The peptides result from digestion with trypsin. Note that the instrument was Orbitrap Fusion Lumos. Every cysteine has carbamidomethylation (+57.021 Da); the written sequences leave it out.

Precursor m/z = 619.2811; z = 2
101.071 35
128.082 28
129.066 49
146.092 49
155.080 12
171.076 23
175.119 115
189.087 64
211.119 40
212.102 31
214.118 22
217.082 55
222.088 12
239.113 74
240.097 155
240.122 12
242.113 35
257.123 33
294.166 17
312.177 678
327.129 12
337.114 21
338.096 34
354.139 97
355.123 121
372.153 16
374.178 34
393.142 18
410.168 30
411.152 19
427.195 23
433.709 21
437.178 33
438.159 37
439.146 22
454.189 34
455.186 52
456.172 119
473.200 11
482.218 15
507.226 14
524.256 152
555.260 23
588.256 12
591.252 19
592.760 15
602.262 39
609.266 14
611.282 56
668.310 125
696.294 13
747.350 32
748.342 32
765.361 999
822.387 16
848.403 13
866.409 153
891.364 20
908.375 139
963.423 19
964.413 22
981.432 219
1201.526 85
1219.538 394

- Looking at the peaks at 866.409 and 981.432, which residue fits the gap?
  Observed 115.023, residue mass 115.027, matched to aspartate (D).

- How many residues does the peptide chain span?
  The peptide has 11 residues.

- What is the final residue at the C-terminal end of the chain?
  Arginine, symbol R.

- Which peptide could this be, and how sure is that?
  QQDTPGSPDHR [0.99]

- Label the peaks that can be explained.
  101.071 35 a1
128.082 28 ?
129.066 49 ?
146.092 49 ?
155.080 12 internal PG
171.076 23 ?
175.119 115 y1
189.087 64 internal DT-CO
211.119 40 ?
212.102 31 ?
214.118 22 ?
217.082 55 internal DT
222.088 12 ?
239.113 74 b2-H2O
240.097 155 b2-NH3
240.122 12 ?
242.113 35 internal PGS
257.123 33 b2
294.166 17 y2-H2O
312.177 678 y2
327.129 12 ?
337.114 21 ?
338.096 34 ?
354.139 97 b3-H2O
355.123 121 b3-NH3
372.153 16 b3
374.178 34 y7-H2O++
393.142 18 ?
410.168 30 ?
411.152 19 ?
427.195 23 ?
433.709 21 y8++
437.178 33 internal SPDH
438.159 37 ?
439.146 22 ?
454.189 34 internal PGSPD
455.186 52 b4-H2O
456.172 119 b4-NH3
473.200 11 b4
482.218 15 y9-H2O++
507.226 14 y4-NH3
524.256 152 y4
555.260 23 ?
588.256 12 ?
591.252 19 internal PGSPDH
592.760 15 ?
602.262 39 ?
609.266 14 b6-H2O
611.282 56 y5
668.310 125 y6
696.294 13 b7-H2O
747.350 32 y7-H2O
748.342 32 y7-NH3
765.361 999 y7
822.387 16 ?
848.403 13 y8-H2O
866.409 153 y8
891.364 20 ?
908.375 139 b9-H2O
963.423 19 y9-H2O
964.413 22 y9-NH3
981.432 219 y9
1201.526 85 ?
1219.538 394 ?

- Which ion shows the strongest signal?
  The peak at m/z 765.361 comes from y7, that is, the last 7 residues (PGSPDHR), charge 1+.